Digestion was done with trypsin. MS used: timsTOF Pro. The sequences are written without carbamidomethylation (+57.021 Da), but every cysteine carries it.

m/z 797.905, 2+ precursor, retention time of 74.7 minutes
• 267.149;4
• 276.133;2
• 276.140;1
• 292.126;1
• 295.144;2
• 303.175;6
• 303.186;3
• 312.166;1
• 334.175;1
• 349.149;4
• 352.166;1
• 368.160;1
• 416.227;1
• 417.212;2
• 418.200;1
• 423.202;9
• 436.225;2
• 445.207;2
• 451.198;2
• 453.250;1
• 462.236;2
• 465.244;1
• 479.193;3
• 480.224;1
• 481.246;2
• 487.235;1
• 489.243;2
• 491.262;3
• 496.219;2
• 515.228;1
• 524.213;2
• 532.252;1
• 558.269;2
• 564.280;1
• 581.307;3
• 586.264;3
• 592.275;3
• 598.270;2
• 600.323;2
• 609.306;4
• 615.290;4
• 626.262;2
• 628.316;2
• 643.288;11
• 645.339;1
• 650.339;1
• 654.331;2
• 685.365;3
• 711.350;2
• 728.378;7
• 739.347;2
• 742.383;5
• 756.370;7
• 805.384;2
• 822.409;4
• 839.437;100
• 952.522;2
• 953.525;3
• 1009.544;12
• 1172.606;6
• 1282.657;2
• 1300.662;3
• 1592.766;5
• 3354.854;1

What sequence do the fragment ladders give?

The precursor sits at m/z 797.905 with charge 2+, so the neutral mass is 1593.795 Da.

y ions read from the C-terminal end; the starting point is water plus a proton (19.018):
y2 303.175: +284.157 = tentatively Q + R, order unknown
y3 418.200: +115.025 = D
y4 489.243: +71.043 = A
y6 685.365: +196.122 = tentatively P + V, order unknown
y7 742.383: +57.018 = G
y8 839.437: +97.054 = P
y9 952.522: +113.085 = L/I
y10 1009.544: +57.022 = G
y11 1172.606: +163.062 = Y
y12 1300.662: +128.056 = Q
Gap from the last y ion to MH+: 294.14 = a gap consistent with F + F

The b series is read from the N-terminus and starts from a proton (1.007):
b2 295.144: +294.137 = a gap consistent with F + F
b3 423.202: +128.058 = Q
b4 586.264: +163.062 = Y
b5 643.288: +57.024 = G
b6 756.370: +113.082 = L/I

Sequence with mass gaps: [294.137 Da]QYGLPG[196.122 Da]AD[284.157 Da]. Mass does not tell L from I, so L stands for either.

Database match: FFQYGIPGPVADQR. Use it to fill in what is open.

294.137 = FF (calculated 294.137)
196.122 = PV (calculated 196.121)
284.157 = QR (calculated 284.160)
Total: 1593.794 Da calculated, 1593.795 Da from the precursor.

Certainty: 99%
Matched peaks:
- y2 +QR, 303.175
- y3 +D, 418.200
- y4 +A, 489.243
- y6 +PV, 685.365
- y7 +G, 742.383
- y8 +P, 839.437
- y9 +I, 952.522
- y10 +G, 1009.544
- y11 +Y, 1172.606
- y12 +Q, 1300.662
- b2 +FF, 295.144
- b3 +Q, 423.202
- b4 +Y, 586.264
- b5 +G, 643.288
- b6 +I, 756.370
- y8-NH3, 822.409
- y12-H2O, 1282.657
- b5-NH3, 626.262
- b6-NH3, 739.347
- a2, 267.149
- a4, 558.269
- a5, 615.290
- a6, 728.378
- int FQ, 276.133
- int QY, 292.126
- int YGI, 334.175
- int QYG, 349.149
- int QYGI, 462.236
- int FQYG, 496.219